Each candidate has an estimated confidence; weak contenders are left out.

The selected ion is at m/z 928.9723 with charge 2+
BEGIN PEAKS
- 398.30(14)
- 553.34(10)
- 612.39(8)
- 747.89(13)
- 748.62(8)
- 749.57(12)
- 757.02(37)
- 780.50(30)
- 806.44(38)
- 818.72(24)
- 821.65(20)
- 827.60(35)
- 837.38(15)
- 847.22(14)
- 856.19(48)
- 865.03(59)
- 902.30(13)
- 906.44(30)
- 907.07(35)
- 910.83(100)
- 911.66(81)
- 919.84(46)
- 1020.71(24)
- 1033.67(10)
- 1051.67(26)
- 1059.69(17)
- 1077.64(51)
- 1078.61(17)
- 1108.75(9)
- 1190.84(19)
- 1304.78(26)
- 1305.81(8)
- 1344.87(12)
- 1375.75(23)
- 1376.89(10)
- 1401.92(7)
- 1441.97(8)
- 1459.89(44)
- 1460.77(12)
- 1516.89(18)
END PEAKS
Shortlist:
1. SKEHANIGTIGHVDH(cam)GK 70%
2. something else 30%
Fragment ions:
* 398.30 = y3
* 553.34 = b5
* 612.39 = y5
* 749.57 = y6
* 757.02 = y14^2+
* 780.50 = b7
* 806.44 = y7
* 821.65 = y15^2+
* 827.60 = b15^2+
* 837.38 = b8
* 856.19 = b16^2+
* 1020.71 = y9
* 1033.67 = b10-H2O
* 1051.67 = b10
* 1059.69 = y10-H2O
* 1077.64 = y10
* 1078.61 = y10 13C
* 1108.75 = b11
* 1190.84 = y11
* 1304.78 = y12
* 1305.81 = y12 13C
* 1344.87 = b13
* 1375.75 = y13
* 1376.89 = y13 13C
* 1441.97 = b14-H2O
* 1459.89 = b14
* 1460.77 = b14 13C

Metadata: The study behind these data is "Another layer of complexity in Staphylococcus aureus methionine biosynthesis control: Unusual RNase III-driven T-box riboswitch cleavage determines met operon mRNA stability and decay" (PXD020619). This one is from Staphylococcus aureus subsp. aureus str. Newman. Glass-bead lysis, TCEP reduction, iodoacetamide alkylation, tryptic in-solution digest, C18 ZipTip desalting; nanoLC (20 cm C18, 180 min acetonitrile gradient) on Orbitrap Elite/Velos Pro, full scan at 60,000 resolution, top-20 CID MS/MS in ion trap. Conditions of this sample: strain: Newman; material: cells; medium: chemically defined medium without methionine; treatment: methionine addition after methionine deprivation; dose: 10 mM methionine. Proteolysis: trypsin. Fragments were measured at unit resolution, so match them within 0.5 m/z.